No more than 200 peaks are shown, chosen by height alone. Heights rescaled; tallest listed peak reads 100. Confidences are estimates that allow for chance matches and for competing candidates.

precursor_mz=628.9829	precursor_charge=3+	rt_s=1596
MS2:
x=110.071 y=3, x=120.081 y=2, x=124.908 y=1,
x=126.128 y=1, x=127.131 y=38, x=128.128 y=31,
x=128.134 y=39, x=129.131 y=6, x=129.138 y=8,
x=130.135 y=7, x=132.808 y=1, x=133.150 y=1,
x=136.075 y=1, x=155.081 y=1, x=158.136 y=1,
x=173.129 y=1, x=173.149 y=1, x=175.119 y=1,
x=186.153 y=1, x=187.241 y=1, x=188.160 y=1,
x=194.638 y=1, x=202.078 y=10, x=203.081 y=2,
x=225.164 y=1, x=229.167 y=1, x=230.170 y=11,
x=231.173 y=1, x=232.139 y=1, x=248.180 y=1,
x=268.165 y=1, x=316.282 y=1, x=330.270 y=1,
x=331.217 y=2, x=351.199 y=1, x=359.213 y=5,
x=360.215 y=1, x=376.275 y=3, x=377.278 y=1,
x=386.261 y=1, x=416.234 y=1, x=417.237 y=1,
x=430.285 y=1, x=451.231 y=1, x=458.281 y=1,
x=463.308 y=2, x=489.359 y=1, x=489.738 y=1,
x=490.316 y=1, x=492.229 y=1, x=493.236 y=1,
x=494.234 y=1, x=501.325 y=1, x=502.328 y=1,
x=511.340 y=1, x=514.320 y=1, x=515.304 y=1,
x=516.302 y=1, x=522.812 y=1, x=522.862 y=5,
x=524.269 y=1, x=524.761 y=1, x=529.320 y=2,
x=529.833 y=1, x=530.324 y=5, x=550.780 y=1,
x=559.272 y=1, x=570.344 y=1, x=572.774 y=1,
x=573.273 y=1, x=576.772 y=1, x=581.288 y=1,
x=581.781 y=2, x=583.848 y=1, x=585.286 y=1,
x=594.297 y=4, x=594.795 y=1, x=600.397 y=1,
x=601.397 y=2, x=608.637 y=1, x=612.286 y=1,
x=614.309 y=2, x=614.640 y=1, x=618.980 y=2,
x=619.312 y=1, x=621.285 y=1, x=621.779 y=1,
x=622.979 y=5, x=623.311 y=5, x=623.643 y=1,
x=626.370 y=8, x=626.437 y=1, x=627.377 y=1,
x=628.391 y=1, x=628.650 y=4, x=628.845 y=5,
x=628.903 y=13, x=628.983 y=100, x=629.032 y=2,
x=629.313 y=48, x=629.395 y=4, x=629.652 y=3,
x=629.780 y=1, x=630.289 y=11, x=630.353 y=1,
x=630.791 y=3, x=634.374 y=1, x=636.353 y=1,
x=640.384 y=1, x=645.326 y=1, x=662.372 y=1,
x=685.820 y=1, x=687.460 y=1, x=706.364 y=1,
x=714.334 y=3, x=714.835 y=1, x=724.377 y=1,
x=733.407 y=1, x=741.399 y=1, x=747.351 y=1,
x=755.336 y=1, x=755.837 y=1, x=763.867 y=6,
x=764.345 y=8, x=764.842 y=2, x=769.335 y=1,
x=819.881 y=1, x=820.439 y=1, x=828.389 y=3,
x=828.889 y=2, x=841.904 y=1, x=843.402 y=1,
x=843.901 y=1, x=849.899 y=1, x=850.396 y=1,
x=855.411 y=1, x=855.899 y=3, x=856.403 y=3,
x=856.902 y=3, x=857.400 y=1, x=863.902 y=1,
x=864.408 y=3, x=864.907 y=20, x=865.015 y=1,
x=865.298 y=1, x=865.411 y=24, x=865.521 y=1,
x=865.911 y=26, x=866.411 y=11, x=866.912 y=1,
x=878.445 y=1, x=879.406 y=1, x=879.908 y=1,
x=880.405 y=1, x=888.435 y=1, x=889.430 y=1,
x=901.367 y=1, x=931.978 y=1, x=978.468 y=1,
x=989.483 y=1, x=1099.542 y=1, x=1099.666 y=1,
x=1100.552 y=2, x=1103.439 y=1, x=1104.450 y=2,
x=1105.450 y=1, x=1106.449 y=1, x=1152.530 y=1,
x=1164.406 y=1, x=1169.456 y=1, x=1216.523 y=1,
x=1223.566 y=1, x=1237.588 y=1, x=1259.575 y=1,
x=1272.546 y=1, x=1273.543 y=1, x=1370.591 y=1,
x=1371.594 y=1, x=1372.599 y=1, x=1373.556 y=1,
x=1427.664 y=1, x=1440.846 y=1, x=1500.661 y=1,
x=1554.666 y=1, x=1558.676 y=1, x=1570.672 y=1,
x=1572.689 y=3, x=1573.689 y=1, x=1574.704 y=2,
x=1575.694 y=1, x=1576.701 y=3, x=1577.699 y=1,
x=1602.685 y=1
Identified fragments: y1 +K(tmt) at 376.275; y2 +S at 463.308; y3 +Y at 626.370; y6 +TND(na) at 978.468; y6++ at 489.738; y8 +SS at 1152.530; y8++ at 576.772; y9 +A at 1223.566; y9++ at 612.286; y10++ +F at 685.820; y11 +G at 1427.664; y11++ at 714.334; y12++ +V at 763.867; b1 +(tmt)-E at 359.213; b2 +V at 458.281; b3 +G at 515.304; b4 +F at 662.372; b5 +A at 733.407; b6 +S at 820.439; b10 at 1259.575; a1 at 331.217; a2 at 430.285; a4 at 634.374; prec-H2O+++ at 622.979; prec+++ at 628.983; imm(F) at 120.081; imm(Y) at 136.075; whole tag at 230.170; reporter at 126.128; reporter at 127.131; reporter at 128.128; reporter at 128.134; reporter at 129.131; reporter at 129.138; reporter at 130.135; whole tag 13C at 231.173; b1 13C at 360.215; y1 13C at 377.278; prec-H2O+++ 13C at 623.311; prec-H2O+++ 13C2 at 623.643; y3 13C at 627.377; prec+++ 13C at 629.313; prec+++ 13C2 at 629.652; y11++ 13C at 714.835
Suggested sequence: (tmt)-EVGFASSTNDYSK(tmt) plus a sodium ion in place of a proton (+21.982 Da), site not determined
How sure: 0.90
Precursor neutral mass: 1883.927 Da

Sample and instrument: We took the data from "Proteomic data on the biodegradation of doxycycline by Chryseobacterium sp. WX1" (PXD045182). Sample species: Chryseobacterium sp. P567. Experimental condition: strain: WX1; material: cells; time: 24 h; medium: doxycycline degradation medium. The digestion used trypsin. The instrument was Orbitrap Exploris 480, and the fragmentation method was HCD.